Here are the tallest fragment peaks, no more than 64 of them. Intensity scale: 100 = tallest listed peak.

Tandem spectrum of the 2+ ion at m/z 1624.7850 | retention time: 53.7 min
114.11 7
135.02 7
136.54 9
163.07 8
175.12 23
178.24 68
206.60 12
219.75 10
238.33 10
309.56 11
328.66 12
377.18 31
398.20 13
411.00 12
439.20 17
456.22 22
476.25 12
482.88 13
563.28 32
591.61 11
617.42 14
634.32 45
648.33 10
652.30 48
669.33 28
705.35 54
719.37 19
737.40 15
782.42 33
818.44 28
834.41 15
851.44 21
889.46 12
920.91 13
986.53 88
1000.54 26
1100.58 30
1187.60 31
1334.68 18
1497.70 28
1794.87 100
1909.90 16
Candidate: AAALGGNNISIIEDDPSLM(+31.99)FSNPALAASVSDR (fairly confident)
Mods: dioxidation on M19
Molecular formula: C137H222N38O51S
Mass error: -3.5 ppm
Explained intensity: 64%
Assignments:
  175.12 y(1)
  377.18 y(3)
  476.25 y(4)
  563.28 y(5)
  634.32 y(6)
  652.30 b(8)-NH3
  669.33 b(8)
  705.35 y(7)
  782.42 b(9)
  818.44 y(8)
  851.44 b(10)-H2O
  986.53 y(10)
  1100.58 y(11)
  1187.60 y(12)
  1334.68 y(13)
  1497.70 y(14)
  1794.87 y(17)
  1909.90 y(18)

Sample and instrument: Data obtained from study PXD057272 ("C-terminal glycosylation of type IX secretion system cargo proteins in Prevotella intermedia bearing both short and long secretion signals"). Species of origin: Prevotella intermedia ATCC 25611 = DSM 20706. Experimental condition: strain: ATCC 25611; medium: brain-heart infusion and tryptic soy broth with hemin, vitamin K and cysteine; time: 24 h growth. Proteolysis was carried out with trypsin. Run on Orbitrap Fusion Lumos.